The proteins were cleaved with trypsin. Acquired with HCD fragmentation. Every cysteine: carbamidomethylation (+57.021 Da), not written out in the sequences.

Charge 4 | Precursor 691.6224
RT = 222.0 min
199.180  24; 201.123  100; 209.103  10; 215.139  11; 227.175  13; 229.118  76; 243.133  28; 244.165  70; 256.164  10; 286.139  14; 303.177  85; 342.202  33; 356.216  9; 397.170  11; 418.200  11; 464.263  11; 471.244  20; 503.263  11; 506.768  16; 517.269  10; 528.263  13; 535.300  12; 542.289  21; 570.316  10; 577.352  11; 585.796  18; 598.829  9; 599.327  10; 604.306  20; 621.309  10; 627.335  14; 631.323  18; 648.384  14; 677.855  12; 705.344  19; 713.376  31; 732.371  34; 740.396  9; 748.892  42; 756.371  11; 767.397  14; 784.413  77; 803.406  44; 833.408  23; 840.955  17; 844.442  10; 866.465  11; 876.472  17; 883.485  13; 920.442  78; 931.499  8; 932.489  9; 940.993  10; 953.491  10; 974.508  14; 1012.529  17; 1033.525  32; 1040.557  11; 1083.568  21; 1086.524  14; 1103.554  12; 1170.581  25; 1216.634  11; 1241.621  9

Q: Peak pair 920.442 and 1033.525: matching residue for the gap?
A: The spacing comes out at 113.083. That corresponds to leucine or isoleucine (L/I), residue mass 113.084.

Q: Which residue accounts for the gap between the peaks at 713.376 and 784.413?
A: The peaks are 71.037 apart, matching alanine (A) with residue mass 71.037.

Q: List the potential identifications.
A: (carb)-LIEEKGAVEALAAALAHISGATSVDQR
Estimated probability: 0.99

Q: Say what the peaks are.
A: int IS (201.123), y2 (303.177), y9 (920.442), b7 (784.413), int VE (229.118), y15++ (748.892), y10 (1033.525), b6 (713.376), int IE (243.133), y11 (1170.581), y8 (833.408), b10 (1083.568), b10++ (542.289), y5 (604.306), y6 (705.344), y11++ (585.796), y17++ (840.955), y18++ (876.472), b9 (1012.529), b9++ (506.768), b7-NH3 (767.397), b8 (883.485), b4 (528.263), y13++ (677.855), y3 (418.200), int IE-CO (215.139), b8-NH3 (866.465), y19++ (940.993), int AH (209.103), int ALA (256.164), b11++ isotope (599.327), y4 (517.269), y12++ (621.309), b11++ (598.829), y12 (1241.621), y19-NH3++ (932.489)

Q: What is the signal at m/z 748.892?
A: Ion y15++ is the peak at m/z 748.892: the last 15 residues (AALAHISGATSVDQR), charge 2+.